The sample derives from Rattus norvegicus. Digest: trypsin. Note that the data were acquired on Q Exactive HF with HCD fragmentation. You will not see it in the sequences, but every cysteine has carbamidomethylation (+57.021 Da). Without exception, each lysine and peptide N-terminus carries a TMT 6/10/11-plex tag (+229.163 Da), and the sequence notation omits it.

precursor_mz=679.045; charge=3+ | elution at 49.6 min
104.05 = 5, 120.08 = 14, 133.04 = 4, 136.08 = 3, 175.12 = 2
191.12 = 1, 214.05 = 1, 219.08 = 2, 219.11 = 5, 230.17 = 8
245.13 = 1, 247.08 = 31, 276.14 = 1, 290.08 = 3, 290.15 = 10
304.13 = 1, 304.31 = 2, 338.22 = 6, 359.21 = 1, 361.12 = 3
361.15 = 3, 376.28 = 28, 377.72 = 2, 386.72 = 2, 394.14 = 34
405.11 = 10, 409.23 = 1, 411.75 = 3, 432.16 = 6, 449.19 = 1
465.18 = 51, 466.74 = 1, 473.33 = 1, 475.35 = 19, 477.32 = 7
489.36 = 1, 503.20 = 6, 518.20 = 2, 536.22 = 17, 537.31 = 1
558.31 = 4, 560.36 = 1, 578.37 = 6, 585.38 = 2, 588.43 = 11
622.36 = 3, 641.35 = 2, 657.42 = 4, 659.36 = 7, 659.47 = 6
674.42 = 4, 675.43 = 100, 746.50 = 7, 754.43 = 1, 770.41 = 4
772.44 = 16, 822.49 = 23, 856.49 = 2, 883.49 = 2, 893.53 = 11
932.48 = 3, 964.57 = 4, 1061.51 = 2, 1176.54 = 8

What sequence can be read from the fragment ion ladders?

In neutral form, the 3+ precursor at m/z 679.045 has a mass of 2034.113 Da.

We read the y series from the C-terminus, starting from water plus a proton (19.018):
y1 376.28: +357.26 = K(+229.16)
y2 475.35: +99.07 = V
y3 588.43: +113.08 = L/I
y4 659.47: +71.04 = A
y5 746.50: +87.03 = S
From the last y ion to the whole peptide (MH+): 1288.62 = an unassigned stretch

b ions, from the N-terminus, starting at a proton (1.007):
b1 359.21: +358.20 = E with the terminal +229.16
b3 558.31: +199.10 = possibly A + Q
b4 659.36: +101.05 = T
b5 772.44: +113.08 = L/I
b6 932.48: +160.04 = C(+57.02)
b7 1061.51: +129.03 = E
b8 1176.54: +115.03 = D

Given the precursor mass, the b ion at 1176.54 and the y ion at 746.50 break bonds that are 113.09 apart: L/I

Together the steps give E{199.10}TLCEDLSALVK, with each open stretch written as its mass. L = Leu or Ile.

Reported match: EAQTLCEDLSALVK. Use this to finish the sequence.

199.10 = AQ (calculated 199.096)
Its calculated mass is 2034.107 Da, and the precursor gives 2034.113.

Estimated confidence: secure, 99%
Peak assignments:
- Imm-C(cam), 133.04
- tag ion, 230.17
- b1, 359.21
- y1, 376.28
- int(CED), 405.11
- y2, 475.35
- b3, 558.31
- y3, 588.43
- b4-18, 641.35
- b4, 659.36
- y4, 659.47
- y5, 746.50
- b5-18, 754.43
- b5, 772.44
- b6, 932.48
- b7, 1061.51
- b8, 1176.54